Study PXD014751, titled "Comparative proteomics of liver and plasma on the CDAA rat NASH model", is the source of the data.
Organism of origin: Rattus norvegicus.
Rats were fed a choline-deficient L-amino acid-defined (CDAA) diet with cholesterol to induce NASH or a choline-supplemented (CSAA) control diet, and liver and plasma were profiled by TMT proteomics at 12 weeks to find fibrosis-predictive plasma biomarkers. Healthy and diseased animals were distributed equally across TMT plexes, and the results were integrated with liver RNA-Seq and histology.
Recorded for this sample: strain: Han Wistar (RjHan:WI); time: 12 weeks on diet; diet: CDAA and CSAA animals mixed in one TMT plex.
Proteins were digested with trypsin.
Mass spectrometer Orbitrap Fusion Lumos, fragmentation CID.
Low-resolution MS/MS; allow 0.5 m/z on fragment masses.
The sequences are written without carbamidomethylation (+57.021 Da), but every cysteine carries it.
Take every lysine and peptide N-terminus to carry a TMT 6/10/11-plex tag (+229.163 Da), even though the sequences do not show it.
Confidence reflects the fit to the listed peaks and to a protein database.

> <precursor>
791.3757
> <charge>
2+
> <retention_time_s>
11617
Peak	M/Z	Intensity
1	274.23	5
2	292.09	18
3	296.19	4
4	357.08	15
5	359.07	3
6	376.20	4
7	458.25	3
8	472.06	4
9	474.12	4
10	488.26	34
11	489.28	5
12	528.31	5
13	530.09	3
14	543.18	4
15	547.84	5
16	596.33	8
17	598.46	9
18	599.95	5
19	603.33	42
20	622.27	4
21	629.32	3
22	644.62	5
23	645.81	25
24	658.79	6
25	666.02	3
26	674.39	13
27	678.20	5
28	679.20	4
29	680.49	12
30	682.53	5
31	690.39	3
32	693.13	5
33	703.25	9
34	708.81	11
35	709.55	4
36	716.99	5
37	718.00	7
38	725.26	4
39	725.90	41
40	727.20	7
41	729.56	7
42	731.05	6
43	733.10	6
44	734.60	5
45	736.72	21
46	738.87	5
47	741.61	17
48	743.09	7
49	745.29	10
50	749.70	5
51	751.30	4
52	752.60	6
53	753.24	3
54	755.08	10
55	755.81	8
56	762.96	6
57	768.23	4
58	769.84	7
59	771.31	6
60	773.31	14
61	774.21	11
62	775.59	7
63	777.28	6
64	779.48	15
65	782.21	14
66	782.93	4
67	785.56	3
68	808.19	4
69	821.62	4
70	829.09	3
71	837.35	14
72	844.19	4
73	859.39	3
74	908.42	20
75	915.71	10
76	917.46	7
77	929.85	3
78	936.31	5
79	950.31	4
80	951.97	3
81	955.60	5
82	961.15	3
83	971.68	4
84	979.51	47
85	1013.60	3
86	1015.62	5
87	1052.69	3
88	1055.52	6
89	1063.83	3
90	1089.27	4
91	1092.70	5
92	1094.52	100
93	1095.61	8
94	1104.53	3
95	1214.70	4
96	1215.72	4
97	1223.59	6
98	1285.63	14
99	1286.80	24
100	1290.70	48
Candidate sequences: {"EMGPTYADPVCL": "very high"}
PTMs: only the fixed ones | Formula: C66[13C]4H109N14[15N]O22S2 | Bonds covered: 6 of 11 | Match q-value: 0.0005 | Protein's organism: Rattus norvegicus | Observed mass: 1580.737 Da | Peptide ends: one end was not made by the enzyme | Residues whose order the peaks leave open: M2-T5, P9-V10, C11-L12
Matched peaks: 292.09 [y2], 488.26 [y4], 489.28 [y4 isotope], 603.33 [y5], 674.39 [y6], 745.29 [b5], 782.21 [precursor-H2O++], 837.35 [y7], 908.42 [b6], 979.51 [b7], 1094.52 [b8], 1095.61 [b8 isotope], 1223.59 [y11], 1290.70 [b10]